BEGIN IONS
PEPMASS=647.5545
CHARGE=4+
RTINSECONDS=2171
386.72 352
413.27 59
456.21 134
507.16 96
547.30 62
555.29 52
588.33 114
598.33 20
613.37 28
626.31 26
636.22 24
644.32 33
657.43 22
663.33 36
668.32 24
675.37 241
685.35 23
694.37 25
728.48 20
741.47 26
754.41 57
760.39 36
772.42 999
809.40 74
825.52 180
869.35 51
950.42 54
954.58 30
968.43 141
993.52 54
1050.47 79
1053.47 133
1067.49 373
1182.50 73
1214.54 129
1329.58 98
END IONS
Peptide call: NN(+0.98)AGYPHNVVFDEDEIPSGVDVAK
Match confidence: less likely
Close rivals: NNAGYPHN(+0.98)VVFDEDEIPSGVDVAK, less likely; N(+0.98)NAGYPHNVVFDEDEIPSGVDVAK, less likely
Localization is not certain.
Measured neutral mass: 2586.189 Da
Peak annotations for the leading candidate:
386.72	y8 2+
456.21	int. PSGVD
547.30	int. PHNVV
588.33	y6
675.37	y7
694.37	int. PHNVVF
754.41	y8-H2O
772.42	y8
869.35	b8
950.42	b9-H2O
968.43	b9
1050.47	b10-NH3
1067.49	b10
1214.54	b11
1329.58	b12

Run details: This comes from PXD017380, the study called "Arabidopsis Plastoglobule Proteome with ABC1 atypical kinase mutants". Species: Arabidopsis thaliana. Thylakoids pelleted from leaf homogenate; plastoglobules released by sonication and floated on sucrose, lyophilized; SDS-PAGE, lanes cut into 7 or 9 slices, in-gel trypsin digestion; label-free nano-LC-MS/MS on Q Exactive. Sample details: strain: Col-0; time: 2.5 weeks growth; medium: soil, 16 hour photoperiod. Digested with trypsin. MS/MS acquired on Q Exactive.